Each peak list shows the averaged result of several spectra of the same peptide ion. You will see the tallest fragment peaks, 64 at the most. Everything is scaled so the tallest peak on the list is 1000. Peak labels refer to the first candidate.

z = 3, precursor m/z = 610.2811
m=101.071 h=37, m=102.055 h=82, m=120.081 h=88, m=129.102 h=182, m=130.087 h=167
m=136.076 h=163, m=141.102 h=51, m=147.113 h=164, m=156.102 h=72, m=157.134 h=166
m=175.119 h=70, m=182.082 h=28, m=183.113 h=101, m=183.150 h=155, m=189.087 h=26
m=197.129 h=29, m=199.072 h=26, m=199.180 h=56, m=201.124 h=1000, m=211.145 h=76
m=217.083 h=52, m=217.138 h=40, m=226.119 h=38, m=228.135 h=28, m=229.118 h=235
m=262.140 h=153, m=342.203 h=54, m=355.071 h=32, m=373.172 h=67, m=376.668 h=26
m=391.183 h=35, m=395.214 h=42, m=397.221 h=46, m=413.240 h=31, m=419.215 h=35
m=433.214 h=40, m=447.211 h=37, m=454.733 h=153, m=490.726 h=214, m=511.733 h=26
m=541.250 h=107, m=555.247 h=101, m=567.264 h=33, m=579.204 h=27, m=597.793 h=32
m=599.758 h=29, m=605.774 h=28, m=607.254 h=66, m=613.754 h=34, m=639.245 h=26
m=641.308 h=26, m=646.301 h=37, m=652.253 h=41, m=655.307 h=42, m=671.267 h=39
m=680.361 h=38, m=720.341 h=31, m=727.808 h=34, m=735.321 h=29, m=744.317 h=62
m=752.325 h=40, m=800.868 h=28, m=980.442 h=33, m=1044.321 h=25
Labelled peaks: 147.11 [y1], 262.14 [y2], 391.18 [y3], 607.25 [y5], 720.34 [y6], 744.32 [y13²⁺], 800.87 [y14²⁺], 229.12 [b2], 342.20 [b3], 413.24 [b4], 129.10 [y1-H2O], 130.09 [y1-NH3], 373.17 [y3-H2O], 735.32 [y13-H2O²⁺], 201.12 [a2], 189.09 [int(SE-CO)], 199.07 [int(SE-H2O)], 217.08 [int(SE)], 102.06 [Imm-E]
Leading candidate: DIIAILGMDELSEEDK with a potassium ion in place of a proton (+37.956 Da) (unlocalised), probability 0.99
Organism: Escherichia coli

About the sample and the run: Sample from Escherichia coli. Precursor fragmentation: HCD.